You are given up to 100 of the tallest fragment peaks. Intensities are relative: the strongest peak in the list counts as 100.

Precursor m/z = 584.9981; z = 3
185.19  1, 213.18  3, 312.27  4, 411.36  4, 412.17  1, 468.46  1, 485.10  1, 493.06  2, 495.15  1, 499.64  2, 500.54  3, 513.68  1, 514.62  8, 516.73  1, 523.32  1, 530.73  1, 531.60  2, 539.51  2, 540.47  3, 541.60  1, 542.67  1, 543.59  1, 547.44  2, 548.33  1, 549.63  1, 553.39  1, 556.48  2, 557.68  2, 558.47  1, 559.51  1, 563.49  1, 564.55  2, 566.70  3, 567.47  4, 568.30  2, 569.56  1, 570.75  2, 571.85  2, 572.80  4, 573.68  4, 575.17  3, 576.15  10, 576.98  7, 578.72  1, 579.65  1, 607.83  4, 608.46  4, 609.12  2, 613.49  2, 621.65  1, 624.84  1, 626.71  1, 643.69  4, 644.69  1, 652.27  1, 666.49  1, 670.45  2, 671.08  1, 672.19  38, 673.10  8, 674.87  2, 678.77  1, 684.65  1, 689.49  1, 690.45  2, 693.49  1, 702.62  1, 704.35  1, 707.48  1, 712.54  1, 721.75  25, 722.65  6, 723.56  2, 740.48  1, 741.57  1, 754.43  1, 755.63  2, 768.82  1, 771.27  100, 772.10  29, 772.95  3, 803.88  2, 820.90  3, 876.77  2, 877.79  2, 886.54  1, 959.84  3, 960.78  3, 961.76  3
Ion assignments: y9²⁺ (500.54); y12²⁺ +GSA (607.83); y14²⁺ +GA (672.19); y15²⁺ +V (721.75); y16²⁺ +V (771.27); b2 +IV (213.18); b3 +V (312.27); b4 +V (411.36); b6 +GA (539.51); b4 iso1 (412.17)
Proposed sequence: IVVVGAGSAGLGVLHM[+15.9949]TR
Confidence: very strong, 99%
PTMs: oxidation on M16; Elemental formula: C76H133N23O22S; Calculated monoisotopic mass: 1751.9716 Da; Share of listed intensity explained: 49%; Bonds covered: 5 of 17; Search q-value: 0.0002; Order not fixed by the main ion series: I1-V2, G5-A6, G7-A9, G10-R18

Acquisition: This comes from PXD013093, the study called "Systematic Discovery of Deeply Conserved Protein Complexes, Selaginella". Sampled organism(s): Selaginella moellendorffii. Sample conditions: run type: fraction series; material: green tissue; extract: native protein extract, size exclusion chromatography; fraction: SEC fraction 12. Digestion: trypsin. Which instrument? Orbitrap Fusion Lumos. Fragment tolerance: 0.5 m/z.